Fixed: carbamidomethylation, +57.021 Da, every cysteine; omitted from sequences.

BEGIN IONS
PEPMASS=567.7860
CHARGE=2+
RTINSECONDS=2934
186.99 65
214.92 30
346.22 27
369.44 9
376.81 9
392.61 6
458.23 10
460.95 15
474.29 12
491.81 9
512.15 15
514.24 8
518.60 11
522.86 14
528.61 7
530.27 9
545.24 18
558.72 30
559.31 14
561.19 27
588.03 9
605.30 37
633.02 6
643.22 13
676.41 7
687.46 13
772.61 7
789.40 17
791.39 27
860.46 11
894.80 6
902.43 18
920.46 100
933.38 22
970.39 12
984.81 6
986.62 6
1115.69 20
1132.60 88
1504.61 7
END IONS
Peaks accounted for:
  346.22 y4
  474.29 y5 +Q
  605.30 y6 +M
  676.41 y7 +A
  791.39 y8 +D
  920.46 y9 +E
  460.95 y9²⁺
  530.27 b5
  789.40 b7 +MQ
  860.46 b8 +A
  902.43 y9-H2O
  643.22 b6-H2O
  970.39 b10-H2O
  186.99 a2
  558.72 precursor-H2O²⁺
Possible identities:
  TIEDAMQAGAK (99%)
Molecular formula: C46H79N13O18S; Theoretical neutral mass: 1133.5387 Da; Bond coverage: 7 of 10; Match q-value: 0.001; Organism: Desulfonema magnum; Residues the ladder does not order: T1-I2, G9-K11

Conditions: The sample was sourced from Desulfonema magnum str. Montpellier. Conditions of this sample: material: cells; medium: 3-phenylpropanoate; extract: whole-cell lysate, in-solution tryptic digest (shotgun). Enzyme: trypsin. Acquisition instrument: Bruker Daltonics amaZon series. Fragments were measured at unit resolution, so match them within 0.5 m/z.